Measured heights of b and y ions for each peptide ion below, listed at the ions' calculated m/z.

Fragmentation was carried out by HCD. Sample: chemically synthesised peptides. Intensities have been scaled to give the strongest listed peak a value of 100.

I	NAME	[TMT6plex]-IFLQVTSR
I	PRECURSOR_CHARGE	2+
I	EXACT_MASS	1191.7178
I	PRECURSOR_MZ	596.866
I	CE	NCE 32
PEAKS
175.119/50% (y1+)
262.151/7% (y2+)
343.254/66% (b1+)
363.199/7% (y3+)
462.267/7% (y4+)
490.323/35% (b2+)
590.326/13% (y5+)
603.407/38% (b3+)
703.410/22% (y6+)
731.465/71% (b4+)
830.534/40% (b5+)
850.478/100% (y7+)
931.581/21% (b6+)
1018.613/13% (b7+)
END

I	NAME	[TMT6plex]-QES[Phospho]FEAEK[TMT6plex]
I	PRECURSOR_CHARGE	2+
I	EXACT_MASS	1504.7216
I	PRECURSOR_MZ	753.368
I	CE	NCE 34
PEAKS
358.229/87% (b1+)
376.276/100% (y1+)
487.271/78% (b2+)
505.318/31% (y2+)
576.355/69% (y3+)
705.398/37% (y4+)
852.466/55% (y5+)
930.381/8% (b5+)
1001.418/6% (b6+)
1148.507/5% (y7+)
END

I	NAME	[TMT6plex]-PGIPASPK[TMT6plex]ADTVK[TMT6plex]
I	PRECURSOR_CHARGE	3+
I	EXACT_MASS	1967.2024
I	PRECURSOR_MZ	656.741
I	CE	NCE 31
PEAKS
376.276/14% (y1+)
384.244/8% (b2+)
475.344/3% (y2+)
497.328/46% (b3+)
576.392/25% (y3+)
608.887/17% (y7++)
652.403/10% (y8++)
665.418/5% (b5+)
687.922/2% (y9++)
691.419/5% (y4+)
696.916/45% (b10++)
736.448/100% (y10++)
747.440/3% (b11++)
752.450/7% (b6+)
762.456/5% (y5+)
792.990/3% (y11++)
796.974/6% (b12++)
821.501/6% (y12++)
1216.767/2% (y7+)
1471.888/3% (y10+)
END

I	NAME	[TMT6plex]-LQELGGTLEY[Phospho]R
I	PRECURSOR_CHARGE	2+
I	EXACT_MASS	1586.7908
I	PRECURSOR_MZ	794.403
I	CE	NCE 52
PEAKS
175.119/98% (y1+)
343.254/100% (b1+)
418.149/68% (y2+)
471.313/71% (b2+)
547.191/7% (y3+)
600.355/77% (b3+)
660.275/6% (y4+)
713.440/15% (b4+)
770.461/17% (b5+)
827.482/21% (b6+)
875.366/4% (y7+)
928.530/5% (b7+)
END

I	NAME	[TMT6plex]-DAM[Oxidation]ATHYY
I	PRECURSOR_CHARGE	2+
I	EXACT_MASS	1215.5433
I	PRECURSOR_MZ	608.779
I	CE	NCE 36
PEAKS
182.081/6% (y1+)
345.145/21% (y2+)
345.197/16% (b1+)
416.234/23% (b2+)
436.710/29% (b6++)
482.203/18% (y3+)
518.242/4% (b7++)
563.270/42% (b3+)
583.251/3% (y4+)
634.307/55% (b4+)
735.354/100% (b5+)
872.413/8% (b6+)
END

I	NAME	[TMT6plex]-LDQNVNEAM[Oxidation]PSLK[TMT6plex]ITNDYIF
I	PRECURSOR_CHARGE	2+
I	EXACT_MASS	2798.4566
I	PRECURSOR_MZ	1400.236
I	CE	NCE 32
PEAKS
343.254/28% (b1+)
458.281/100% (b2+)
586.340/21% (b3+)
700.383/38% (b4+)
799.451/41% (b5+)
913.494/21% (b6+)
958.022/48% (b13++)
1014.564/52% (b14++)
1042.537/52% (b7+)
1065.088/7% (b15++)
1113.574/52% (b8+)
1122.109/17% (b16++)
1171.599/14% (y18++)
1179.622/69% (b17++)
1242.693/21% (y8+)
1260.609/41% (b9+)
1261.154/41% (b18++)
1317.696/34% (b19++)
1539.862/34% (y11+)
END

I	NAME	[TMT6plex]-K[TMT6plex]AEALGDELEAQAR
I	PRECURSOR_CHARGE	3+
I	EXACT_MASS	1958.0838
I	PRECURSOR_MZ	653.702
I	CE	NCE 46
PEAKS
175.119/45% (y1+)
246.156/10% (y2+)
294.218/15% (b1++)
329.736/14% (b2++)
374.215/6% (y3+)
394.258/86% (b3++)
429.776/31% (b4++)
445.252/42% (y4+)
486.318/15% (b5++)
514.829/12% (b6++)
572.342/100% (b7++)
574.294/15% (y5+)
587.428/8% (b1+)
636.864/55% (b8++)
658.465/4% (b2+)
687.378/20% (y6+)
693.406/8% (b9++)
757.927/4% (b10++)
787.508/12% (b3+)
816.421/34% (y7+)
858.545/7% (b4+)
931.448/5% (y8+)
988.469/17% (y9+)
1101.553/7% (y10+)
1143.677/7% (b7+)
1172.591/10% (y11+)
1272.720/3% (b8+)
1301.633/3% (y12+)
1372.670/6% (y13+)
END

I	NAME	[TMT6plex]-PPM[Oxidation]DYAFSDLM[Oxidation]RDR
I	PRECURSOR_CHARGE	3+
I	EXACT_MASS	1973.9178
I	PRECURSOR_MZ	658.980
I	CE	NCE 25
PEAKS
175.119/82% (y1+)
290.146/2% (y2+)
353.687/97% (y5++)
411.200/13% (y6++)
454.716/4% (y7++)
528.251/3% (y8++)
571.311/3% (b3+)
645.301/100% (y10++)
686.338/55% (b4+)
702.814/3% (y11++)
821.393/5% (y6+)
824.858/6% (y13++)
843.397/3% (b12++)
849.401/8% (b5+)
900.910/86% (b13++)
920.439/16% (b6+)
1067.507/5% (b7+)
1269.566/32% (b9+)
END

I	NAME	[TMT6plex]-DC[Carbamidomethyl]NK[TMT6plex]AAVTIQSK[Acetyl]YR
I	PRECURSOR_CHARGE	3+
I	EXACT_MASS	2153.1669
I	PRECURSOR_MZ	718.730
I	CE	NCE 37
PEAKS
175.119/63% (y1+)
338.182/12% (y2+)
345.197/49% (b1+)
488.768/38% (b4++)
505.228/10% (b2+)
508.288/9% (y3+)
524.286/64% (b5++)
559.805/100% (b6++)
595.320/37% (y4+)
609.339/63% (b7++)
619.271/12% (b3+)
659.863/66% (b8++)
716.405/23% (b9++)
723.378/32% (y5+)
768.459/7% (y11++)
780.434/28% (b10++)
823.950/15% (b11++)
825.480/7% (y12++)
836.462/19% (y6+)
905.496/24% (y13++)
909.003/3% (b12++)
937.510/43% (y7+)
976.529/4% (b4+)
990.535/18% (b13++)
1036.579/25% (y8+)
1047.566/5% (b5+)
1107.616/28% (y9+)
1118.603/5% (b6+)
1178.653/24% (y10+)
1217.671/4% (b7+)
END

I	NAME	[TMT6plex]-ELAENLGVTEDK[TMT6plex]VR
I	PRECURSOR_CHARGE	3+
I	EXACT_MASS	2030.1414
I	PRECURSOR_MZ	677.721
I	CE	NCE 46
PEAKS
175.119/68% (y1+)
274.187/9% (y2+)
316.226/24% (y3++)
359.213/100% (b1+)
373.740/5% (y4++)
438.261/1% (y5++)
472.297/70% (b2+)
488.785/2% (y6++)
538.319/2% (y7++)
543.334/72% (b3+)
566.830/2% (y8++)
623.372/2% (y9++)
631.445/26% (y3+)
672.377/75% (b4+)
746.472/9% (y4+)
786.419/64% (b5+)
875.515/5% (y5+)
899.504/10% (b6+)
956.525/14% (b7+)
976.562/18% (y6+)
1055.593/3% (b8+)
1075.631/4% (y7+)
1132.652/15% (y8+)
1245.736/4% (y9+)
1359.779/2% (y10+)
1488.822/1% (y11+)
END

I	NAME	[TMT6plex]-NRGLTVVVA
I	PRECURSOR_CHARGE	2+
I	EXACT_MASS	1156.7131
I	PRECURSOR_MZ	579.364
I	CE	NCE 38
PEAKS
189.123/15% (y2+)
335.714/1% (b4++)
386.237/20% (b5++)
435.772/66% (b6++)
485.306/100% (b7++)
500.314/1% (b2+)
534.840/28% (b8++)
771.467/5% (b5+)
870.536/14% (b6+)
969.604/13% (b7+)
END

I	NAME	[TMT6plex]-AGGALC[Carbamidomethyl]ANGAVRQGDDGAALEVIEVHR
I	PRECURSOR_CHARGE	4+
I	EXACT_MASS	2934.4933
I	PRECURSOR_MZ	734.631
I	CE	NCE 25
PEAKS
175.119/8% (y1+)
376.724/8% (y6++)
411.246/17% (y3+)
497.788/17% (y8++)
533.306/8% (y9++)
540.289/25% (y4+)
653.373/42% (y5+)
752.441/33% (y6+)
814.412/8% (b15++)
871.926/8% (b16++)
881.484/50% (y7+)
900.436/25% (b17++)
935.955/50% (b18++)
971.474/100% (b19++)
994.568/17% (y8+)
1028.016/17% (b20++)
1092.537/33% (b21++)
1142.071/8% (b22++)
END

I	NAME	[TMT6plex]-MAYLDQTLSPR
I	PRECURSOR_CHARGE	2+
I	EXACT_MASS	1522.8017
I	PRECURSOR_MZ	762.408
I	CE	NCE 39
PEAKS
175.119/24% (y1+)
272.172/39% (y2+)
359.204/17% (y3+)
361.211/70% (b1+)
432.248/59% (b2+)
472.288/11% (y4+)
573.336/9% (y5+)
595.311/59% (b3+)
701.394/100% (y6+)
708.395/33% (b4+)
816.421/11% (y7+)
823.422/70% (b5+)
929.505/11% (y8+)
951.481/19% (b6+)
1052.528/15% (b7+)
1092.568/12% (y9+)
1163.605/20% (y10+)
1165.612/4% (b8+)
1252.645/2% (b9+)
1349.697/4% (b10+)
END